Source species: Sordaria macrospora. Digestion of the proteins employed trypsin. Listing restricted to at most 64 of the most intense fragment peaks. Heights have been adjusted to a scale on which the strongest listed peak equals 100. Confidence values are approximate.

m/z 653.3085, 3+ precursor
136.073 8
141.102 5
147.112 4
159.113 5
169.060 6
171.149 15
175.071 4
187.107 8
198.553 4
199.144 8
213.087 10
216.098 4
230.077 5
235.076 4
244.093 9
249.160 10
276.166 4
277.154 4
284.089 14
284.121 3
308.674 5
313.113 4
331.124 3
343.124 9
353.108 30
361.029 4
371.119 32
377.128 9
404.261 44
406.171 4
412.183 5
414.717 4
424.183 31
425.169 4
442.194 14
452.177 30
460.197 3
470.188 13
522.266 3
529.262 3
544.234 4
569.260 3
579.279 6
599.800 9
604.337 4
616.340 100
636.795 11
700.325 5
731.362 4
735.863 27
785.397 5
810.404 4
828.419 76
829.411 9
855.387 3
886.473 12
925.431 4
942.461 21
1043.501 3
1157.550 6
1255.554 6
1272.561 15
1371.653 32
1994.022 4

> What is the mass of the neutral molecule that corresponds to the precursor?
From (m/z − 1.00728) × 3 we get 1956.904 Da.

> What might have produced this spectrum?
{"EGDSVVVDNTNPDPDTRK": "99%"}

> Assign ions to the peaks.
y1 147.112
internal-SV-28 159.113
b2-18 169.060
internal-VV-28 171.149
internal-SV 187.107
internal-VV 199.144
internal-PD 213.087
internal-NT 216.098
internal-DN 230.077
b3-18 284.089
y5^2 308.674
internal-DNT-18 313.113
internal-DNT 331.124
b4-18 371.119
y3 404.261
y7^2 414.717
internal-NPDP 424.183
internal-PDPD 425.169
b5-18 470.188
y9^2 522.266
b6-18 569.260
y10^2 579.279
y5 616.340
y11^2 636.795
y6 731.362
y13^2 735.863
y14^2 785.397
y7-18 810.404
y7 828.419
y8-17 925.431
y8 942.461
y9 1043.501
y10 1157.550
y11-17 1255.554
y11 1272.561
y12 1371.653

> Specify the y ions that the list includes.
y1, y3, y5, y6, y7, y8, y9, y10, y11, y12, y13 and y14.

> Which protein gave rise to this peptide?
Bifunctional polynucleotide phosphatase/kinase (SMACR_03598, A0A8S8ZZ87), residues 408 to 425.

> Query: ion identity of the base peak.
The peak at m/z 616.340 is the ion y5, which here means the last 5 residues (PDTRK), charge 1+.

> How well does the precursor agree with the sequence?
With a calculated m/z of 653.3081, the error comes to +0.6 ppm.